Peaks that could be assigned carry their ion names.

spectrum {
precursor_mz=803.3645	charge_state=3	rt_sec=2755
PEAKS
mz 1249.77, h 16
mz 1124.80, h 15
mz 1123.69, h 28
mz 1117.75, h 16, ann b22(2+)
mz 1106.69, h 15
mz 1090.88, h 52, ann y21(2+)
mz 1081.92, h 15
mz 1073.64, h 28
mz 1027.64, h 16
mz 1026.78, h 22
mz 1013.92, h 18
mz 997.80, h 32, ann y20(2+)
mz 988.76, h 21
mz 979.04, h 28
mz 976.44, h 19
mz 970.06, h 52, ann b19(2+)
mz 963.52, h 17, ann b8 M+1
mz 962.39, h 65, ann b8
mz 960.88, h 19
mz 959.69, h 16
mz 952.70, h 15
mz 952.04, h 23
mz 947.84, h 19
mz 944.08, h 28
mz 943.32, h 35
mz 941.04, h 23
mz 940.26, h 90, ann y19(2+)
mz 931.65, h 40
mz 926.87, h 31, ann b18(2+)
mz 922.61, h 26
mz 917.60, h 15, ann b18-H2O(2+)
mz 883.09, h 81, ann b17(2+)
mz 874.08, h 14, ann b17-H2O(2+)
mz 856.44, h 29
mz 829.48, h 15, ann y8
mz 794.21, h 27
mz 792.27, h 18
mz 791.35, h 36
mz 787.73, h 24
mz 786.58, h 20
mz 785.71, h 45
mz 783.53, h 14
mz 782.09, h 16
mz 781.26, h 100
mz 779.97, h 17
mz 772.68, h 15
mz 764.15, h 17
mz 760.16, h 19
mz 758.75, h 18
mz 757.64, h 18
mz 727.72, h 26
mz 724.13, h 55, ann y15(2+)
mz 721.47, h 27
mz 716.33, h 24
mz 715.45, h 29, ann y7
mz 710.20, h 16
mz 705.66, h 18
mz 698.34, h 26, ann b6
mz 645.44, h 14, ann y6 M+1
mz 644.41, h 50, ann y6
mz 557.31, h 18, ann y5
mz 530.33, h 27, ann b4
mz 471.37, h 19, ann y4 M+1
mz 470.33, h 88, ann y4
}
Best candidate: DLWDPATYGSSNANSNASSPPTR
ID confidence: 99%
Molecular formula: C101H150N30O39 | Mass error: +1.7 ppm | Intensity explained: 44% | Backbone bonds with an ion: 11 of 22 | Source protein: Large ribosomal subunit protein mL46 (Tb07.26A24.460, Q57X87) | Location: 141-163 | Taxon: Trypanosoma brucei | Observed mass: 2407.072 Da | Stretches of unproven order: D1-L2, P5-A6, T7-Y8, G9-S15, P20-T22

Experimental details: organism=Trypanosoma brucei brucei TREU927. Experimental condition: strain: TREU927; material: affinity-purified mitoribosomal small subunit assembly intermediate. Digestion protease: trypsin. Acquired on LTQ Orbitrap Elite. Fragment tolerance: 0.5 m/z.